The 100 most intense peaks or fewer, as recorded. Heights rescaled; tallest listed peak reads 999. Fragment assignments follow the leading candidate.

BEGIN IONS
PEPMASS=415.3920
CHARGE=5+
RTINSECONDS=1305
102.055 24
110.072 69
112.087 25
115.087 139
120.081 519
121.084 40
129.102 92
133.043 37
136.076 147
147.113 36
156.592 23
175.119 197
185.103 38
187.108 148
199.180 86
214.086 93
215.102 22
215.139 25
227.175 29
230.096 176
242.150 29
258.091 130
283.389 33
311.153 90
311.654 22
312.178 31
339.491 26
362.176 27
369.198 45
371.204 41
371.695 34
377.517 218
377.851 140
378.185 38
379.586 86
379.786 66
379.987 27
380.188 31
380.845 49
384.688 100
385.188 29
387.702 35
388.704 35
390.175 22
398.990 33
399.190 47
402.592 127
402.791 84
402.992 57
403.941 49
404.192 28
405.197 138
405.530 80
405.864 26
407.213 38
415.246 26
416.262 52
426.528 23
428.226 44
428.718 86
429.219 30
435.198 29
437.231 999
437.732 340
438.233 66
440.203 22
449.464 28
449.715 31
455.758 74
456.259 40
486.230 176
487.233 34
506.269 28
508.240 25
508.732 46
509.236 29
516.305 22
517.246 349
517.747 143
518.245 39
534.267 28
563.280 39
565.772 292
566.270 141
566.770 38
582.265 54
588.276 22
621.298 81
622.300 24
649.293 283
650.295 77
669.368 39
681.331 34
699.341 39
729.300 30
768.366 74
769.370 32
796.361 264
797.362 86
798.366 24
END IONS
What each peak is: 175.12 = y1 +R | 312.18 = y2 +H | 156.59 = y2++ | 369.20 = y3 +G | 185.10 = y3++ | 563.28 = y5 +GH | 437.23 = y8++ +PGR | 517.25 = y9++ +C[+57.0215] | 565.77 = y10++ +P | 377.52 = y10+++ | 426.53 = y11+++ +M[+15.9949] | 215.10 = b2 +DV | 371.20 = b3 +R | 486.23 = b4 +D | 649.29 = b5 +Y | 796.36 = b6 +F | 380.19 = y7-NH3++ | 428.72 = y8-NH3++ | 508.73 = y9-NH3++ | 390.18 = b6-NH3++ | 187.11 = a2 | 621.30 = a5 | 768.37 = a6 | 402.59 = parent-CH4SO^5 | 230.10 = internal PC[+57.0215]-CO | 258.09 = internal PC[+57.0215] | 435.20 = internal RDY | 534.27 = internal VRDY | 582.27 = internal RDYF | 110.07 = imm. H | 112.09 = imm. R-NH3 | 120.08 = imm. F | 133.04 = imm. C(cam) | 136.08 = imm. Y | 121.08 = imm. F 13C | 377.85 = y10+++ 13C | 378.19 = y10+++ 13C2 | 402.79 = parent-CH4SO^5 13C | 402.99 = parent-CH4SO^5 13C2 | 429.22 = y8-NH3++ 13C | 437.73 = y8++ 13C | 438.23 = y8++ 13C2 | 487.23 = b4 13C | 509.24 = y9-NH3++ 13C | 517.75 = y9++ 13C | 518.25 = y9++ 13C2 | 566.27 = y10++ 13C | 566.77 = y10++ 13C2 | 622.30 = a5 13C | 650.30 = b5 13C | 769.37 = a6 13C | 797.36 = b6 13C | 798.37 = b6 13C2
Putative peptide: DVRDYFM[+15.9949]PC[+57.0215]PGRGHGHR
Assignment confidence: high
Molecular formula: C87H129N31O25S2
Intensity explained: 74%
From protein: Hemopexin (HPX, P02790)
Position in protein: 223-239
Organism: Homo sapiens
Measured neutral mass: 2071.924 Da
Order taken from the database: D1-V2, P10-R12, G13-H14

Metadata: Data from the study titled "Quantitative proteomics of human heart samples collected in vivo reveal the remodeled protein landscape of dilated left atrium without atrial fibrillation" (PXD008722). The sample material stems from Homo sapiens. Peptides were generated by digestion with trypsin. Acquisition: HCD on Q Exactive.